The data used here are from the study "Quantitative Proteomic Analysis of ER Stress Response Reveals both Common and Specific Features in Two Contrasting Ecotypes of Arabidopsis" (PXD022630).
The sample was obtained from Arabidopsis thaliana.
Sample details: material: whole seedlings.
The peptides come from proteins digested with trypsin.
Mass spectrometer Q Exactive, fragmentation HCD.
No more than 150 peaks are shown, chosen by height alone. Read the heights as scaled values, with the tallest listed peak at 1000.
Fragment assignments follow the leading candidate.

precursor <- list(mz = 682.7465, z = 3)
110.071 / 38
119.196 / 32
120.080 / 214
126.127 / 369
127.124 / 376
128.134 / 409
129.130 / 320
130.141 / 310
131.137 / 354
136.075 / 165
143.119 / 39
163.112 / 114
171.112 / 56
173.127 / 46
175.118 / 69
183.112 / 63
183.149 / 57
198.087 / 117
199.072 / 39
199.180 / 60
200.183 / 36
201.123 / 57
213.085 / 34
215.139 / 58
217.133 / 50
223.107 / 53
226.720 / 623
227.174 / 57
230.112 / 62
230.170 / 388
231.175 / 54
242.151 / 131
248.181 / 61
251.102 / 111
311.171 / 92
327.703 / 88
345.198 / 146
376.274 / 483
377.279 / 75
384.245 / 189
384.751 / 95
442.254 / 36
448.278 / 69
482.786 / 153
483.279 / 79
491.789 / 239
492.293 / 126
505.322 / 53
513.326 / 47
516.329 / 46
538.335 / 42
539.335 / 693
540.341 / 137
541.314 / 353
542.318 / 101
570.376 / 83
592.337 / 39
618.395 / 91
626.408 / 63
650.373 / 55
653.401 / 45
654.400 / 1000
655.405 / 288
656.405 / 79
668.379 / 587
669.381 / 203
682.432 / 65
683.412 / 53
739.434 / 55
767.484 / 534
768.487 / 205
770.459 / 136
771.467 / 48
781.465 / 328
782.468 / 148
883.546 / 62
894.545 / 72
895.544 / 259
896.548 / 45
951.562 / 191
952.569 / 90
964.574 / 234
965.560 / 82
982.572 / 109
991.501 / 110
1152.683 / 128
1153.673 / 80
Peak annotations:
126.127: tag reporter
127.124: tag reporter
128.134: tag reporter
129.130: tag reporter
130.141: tag reporter
131.137: tag reporter
136.075: immonium Y
143.119: internal-LG-CO
171.112: internal-LG
173.127: internal-SL-CO
183.112: internal-SL-H2O
199.180: internal-LL-CO
201.123: internal-SL
227.174: internal-LL
230.170: cleaved tag
231.175: cleaved tag M+1
242.151: internal-LQ
345.198: b1
376.274: y1
377.279: y1 M+1
442.254: b2
513.326: a3
539.335: y2
540.341: y2 M+1
541.314: b3
542.318: b3 M+1
626.408: a4
650.373: y3-H2O
654.400: b4
655.405: b4 M+1
656.405: b4 M+2
668.379: y3
669.381: y3 M+1
767.484: b5
768.487: b5 M+1
781.465: y4
782.468: y4 M+1
894.545: y5
895.544: b6
896.548: b6 M+1
951.562: y6
952.569: y6 M+1
964.574: b7-H2O
965.560: b7-NH3
982.572: b7
1152.683: b9
1153.673: b9 M+1
Best match: [TMT6plex]-DPVLLQSLGLLEYK[TMT6plex] - secure, 99%
Mods: a TMT 6/10/11-plex tag on the N-terminus and a TMT 6/10/11-plex tag on K14 | Molecular formula: C90[13C]8H162N18[15N]2O26 | Theoretical neutral mass: 2045.2178 Da | Error: -0.1 ppm | Matched intensity: 73% | Bond coverage: 13 of 13 | Measured neutral mass: 2045.218 Da | Order not shown by the fragments: none